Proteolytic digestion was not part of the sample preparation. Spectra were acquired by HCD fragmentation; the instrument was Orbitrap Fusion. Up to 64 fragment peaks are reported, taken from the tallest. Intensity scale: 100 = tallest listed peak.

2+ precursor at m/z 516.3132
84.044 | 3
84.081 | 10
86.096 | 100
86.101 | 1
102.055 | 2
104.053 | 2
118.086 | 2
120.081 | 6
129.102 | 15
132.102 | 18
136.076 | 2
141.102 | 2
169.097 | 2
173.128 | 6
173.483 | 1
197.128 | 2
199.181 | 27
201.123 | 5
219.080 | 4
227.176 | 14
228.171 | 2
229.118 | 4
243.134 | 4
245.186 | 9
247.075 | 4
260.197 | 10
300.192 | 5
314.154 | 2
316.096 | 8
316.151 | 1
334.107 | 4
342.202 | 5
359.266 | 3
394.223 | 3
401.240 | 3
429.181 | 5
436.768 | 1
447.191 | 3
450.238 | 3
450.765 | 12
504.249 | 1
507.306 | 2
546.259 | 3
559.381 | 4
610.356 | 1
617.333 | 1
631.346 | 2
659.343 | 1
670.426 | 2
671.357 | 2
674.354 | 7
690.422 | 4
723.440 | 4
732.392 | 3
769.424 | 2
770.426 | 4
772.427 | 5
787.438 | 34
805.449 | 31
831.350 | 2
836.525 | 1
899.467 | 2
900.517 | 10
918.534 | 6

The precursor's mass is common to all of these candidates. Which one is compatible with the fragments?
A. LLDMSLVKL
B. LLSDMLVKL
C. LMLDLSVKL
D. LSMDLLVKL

Pick A, LLDMSLVKL.

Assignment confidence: 99%
Identified fragments: 84.081 [K-NH3 immonium]; 86.096 [L/I immonium]; 104.053 [M immonium]; 132.102 [y1]; 173.128 [internal SL-CO]; 199.181 [a2]; 201.123 [internal SL]; 219.080 [internal MS]; 227.176 [b2]; 228.171 [internal VK]; 229.118 [internal LD]; 247.075 [internal DM]; 260.197 [y2]; 300.192 [internal SLV]; 316.096 [internal DMS-H2O]; 334.107 [internal DMS]; 342.202 [b3]; 359.266 [y3]; 394.223 [y7-H2O++]; 447.191 [internal LDMS]; 450.765 [b8++]; 507.306 [prec-H2O++]; 559.381 [y5]; 690.422 [y6]; 772.427 [b7]; 787.438 [y7-H2O]; 805.449 [y7]; 900.517 [b8]; 918.534 [y8]